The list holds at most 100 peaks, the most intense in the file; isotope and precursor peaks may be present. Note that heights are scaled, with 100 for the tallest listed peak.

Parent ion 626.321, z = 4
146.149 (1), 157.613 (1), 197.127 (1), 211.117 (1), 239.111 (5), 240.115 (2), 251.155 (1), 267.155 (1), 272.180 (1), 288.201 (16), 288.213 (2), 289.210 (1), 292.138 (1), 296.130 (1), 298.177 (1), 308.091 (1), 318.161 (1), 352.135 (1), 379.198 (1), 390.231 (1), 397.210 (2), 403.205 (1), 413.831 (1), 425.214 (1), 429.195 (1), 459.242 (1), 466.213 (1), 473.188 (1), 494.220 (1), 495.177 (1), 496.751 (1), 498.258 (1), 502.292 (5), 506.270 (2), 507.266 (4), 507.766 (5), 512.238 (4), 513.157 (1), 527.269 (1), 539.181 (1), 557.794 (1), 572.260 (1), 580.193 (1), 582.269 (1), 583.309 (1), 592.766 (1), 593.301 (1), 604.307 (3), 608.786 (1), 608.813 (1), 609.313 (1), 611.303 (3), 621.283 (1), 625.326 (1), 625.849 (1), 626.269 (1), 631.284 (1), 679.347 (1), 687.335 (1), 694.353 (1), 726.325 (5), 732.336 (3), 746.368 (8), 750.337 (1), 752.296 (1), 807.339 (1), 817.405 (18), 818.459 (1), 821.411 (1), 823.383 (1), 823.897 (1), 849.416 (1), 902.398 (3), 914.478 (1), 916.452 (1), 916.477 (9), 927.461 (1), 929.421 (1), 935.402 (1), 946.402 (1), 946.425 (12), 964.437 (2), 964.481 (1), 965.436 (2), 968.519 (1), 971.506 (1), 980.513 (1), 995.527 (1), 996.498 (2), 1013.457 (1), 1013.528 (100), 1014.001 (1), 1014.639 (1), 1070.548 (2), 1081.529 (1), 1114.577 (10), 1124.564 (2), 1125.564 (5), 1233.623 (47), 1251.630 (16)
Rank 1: ADDVRFIVPTGNFGDILAGYYAK (possible, 60%)
Observed mass: 2501.255 Da
Peak assignments: 197.127 int(VP) | 498.258 y9-18^2 | 507.266 b9^2 | 507.766 b9^2 M+1 | 527.269 y10-17^2 | 557.794 b10^2 | 817.405 b7 | 916.477 b8 | 964.481 y18-18^2 | 995.527 b9-18 | 996.498 b9-17 | 1013.528 b9 | 1070.548 y10 | 1114.577 b10

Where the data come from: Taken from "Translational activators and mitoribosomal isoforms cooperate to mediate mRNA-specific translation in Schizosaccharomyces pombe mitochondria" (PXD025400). Organism of origin: Schizosaccharomyces pombe 927. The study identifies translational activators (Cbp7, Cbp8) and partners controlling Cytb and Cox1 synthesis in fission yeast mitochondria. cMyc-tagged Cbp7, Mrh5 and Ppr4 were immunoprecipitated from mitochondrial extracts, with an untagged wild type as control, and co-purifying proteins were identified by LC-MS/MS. The sample: material: mitochondria; extract: anti-cMyc immunoprecipitate. Proteins were proteolysed with trypsin. Run on timsTOF Pro.